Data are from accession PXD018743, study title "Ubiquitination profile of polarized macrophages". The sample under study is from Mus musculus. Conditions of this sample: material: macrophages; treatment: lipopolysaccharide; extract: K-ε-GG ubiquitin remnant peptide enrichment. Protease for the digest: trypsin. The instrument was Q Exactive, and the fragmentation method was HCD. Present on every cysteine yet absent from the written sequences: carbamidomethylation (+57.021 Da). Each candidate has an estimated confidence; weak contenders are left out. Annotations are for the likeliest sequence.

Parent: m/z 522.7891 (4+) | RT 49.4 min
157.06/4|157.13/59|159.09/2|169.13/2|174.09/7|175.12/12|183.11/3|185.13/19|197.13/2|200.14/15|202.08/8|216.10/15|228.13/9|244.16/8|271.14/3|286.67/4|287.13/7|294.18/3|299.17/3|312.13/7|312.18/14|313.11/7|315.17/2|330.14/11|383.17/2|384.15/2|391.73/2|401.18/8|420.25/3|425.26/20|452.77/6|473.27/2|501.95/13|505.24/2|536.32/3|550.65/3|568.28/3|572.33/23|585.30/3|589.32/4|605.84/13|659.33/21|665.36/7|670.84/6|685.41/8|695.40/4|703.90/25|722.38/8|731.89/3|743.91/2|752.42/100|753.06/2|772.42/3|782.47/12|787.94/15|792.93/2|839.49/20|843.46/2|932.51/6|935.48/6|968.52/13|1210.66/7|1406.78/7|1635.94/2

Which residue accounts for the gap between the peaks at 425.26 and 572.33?
The residue mass of phenylalanine (F) is 147.07, which matches the gap of 147.07.

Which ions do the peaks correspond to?
y12^2 at 752.42, a2 at 157.13, y11^2 at 703.90, y4 at 572.33, y3 at 425.26, y7 at 839.49, b2 at 185.13, internal LN-CO at 200.14, y13^2 at 787.94, internal SQ at 216.10, y2 at 312.18, y8 at 968.52, y9^2 at 605.84, y12^3 at 501.95, y1 at 175.12, y6 at 782.47, internal NSQ at 330.14, internal LN at 228.13, internal NS at 202.08, internal NSQA at 401.18, internal PPVK[GG]EG at 722.38, y5 at 685.41, internal NSQ-H2O at 312.13, y11 at 1406.78, internal PPVK[GG]E at 665.36, internal SQA at 287.13, y9 at 1210.66, internal NS-CO at 174.09, y4^2 at 286.67, internal PPV at 294.18, b6 at 585.30, b3 at 299.17, y7^2 at 420.25, internal PV-CO at 169.13, y14-NH3^2 at 843.46, y6^2 at 391.73, internal PV at 197.13, y12-NH3^2 at 743.91, internal LNS at 315.17

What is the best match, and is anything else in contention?
* ALNSQAPPVK[GG]EGPLFIHR | confident

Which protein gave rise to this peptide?
Ras GTPase-activating protein 4 (Rasa4, Q6PFQ7), residues 559 to 576.

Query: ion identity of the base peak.
m/z 752.42 is y12^2: the last 12 residues (PPVKEGPLFIHR), charge 2+.

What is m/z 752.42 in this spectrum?
That's y12^2 at m/z 752.42, in other words the last 12 residues (PPVKEGPLFIHR), charge 2+.